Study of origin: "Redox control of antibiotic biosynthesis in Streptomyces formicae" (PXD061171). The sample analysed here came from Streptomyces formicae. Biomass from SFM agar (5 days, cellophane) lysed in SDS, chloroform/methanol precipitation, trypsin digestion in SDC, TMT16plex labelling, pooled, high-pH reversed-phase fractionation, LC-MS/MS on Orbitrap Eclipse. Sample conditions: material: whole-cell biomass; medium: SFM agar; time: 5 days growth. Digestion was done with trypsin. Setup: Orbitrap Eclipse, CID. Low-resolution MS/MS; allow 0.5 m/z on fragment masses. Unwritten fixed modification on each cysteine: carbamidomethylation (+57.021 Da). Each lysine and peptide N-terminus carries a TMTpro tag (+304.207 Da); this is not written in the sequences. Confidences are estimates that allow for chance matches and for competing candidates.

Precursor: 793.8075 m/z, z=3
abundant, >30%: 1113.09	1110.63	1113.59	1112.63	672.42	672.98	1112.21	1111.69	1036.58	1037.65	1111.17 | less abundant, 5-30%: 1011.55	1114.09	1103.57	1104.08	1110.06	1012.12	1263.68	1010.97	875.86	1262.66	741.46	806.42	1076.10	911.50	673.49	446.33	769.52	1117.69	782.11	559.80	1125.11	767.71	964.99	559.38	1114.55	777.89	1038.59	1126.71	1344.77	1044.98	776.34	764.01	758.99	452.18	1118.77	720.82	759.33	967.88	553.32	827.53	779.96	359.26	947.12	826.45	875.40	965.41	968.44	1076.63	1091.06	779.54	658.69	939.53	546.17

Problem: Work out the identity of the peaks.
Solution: y3 at 359.26, y5 at 559.38, y6 at 672.42, y7 at 769.52, y8 at 826.45, y9 at 939.53, y10 at 1036.58, y12 at 1262.66, y18++ at 964.99, b1 at 452.18, b2 at 553.32, b7 at 1117.69, b7++ at 559.80, b10++ at 720.82, b12++ at 806.42, b14++ at 911.50, b16++ at 1011.55, b18++ at 1103.57, b7 isotope at 1118.77

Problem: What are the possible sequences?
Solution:
- FTVRPVLPEPLGPLAELAR 85%
- FTVRPVLPEPLAPIGELAR 15%
More than one peptide fits the precursor and some of the fragments.

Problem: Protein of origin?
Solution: glycogen phosphorylase (KY5_5584, A0A291QG66), residues 7 to 25.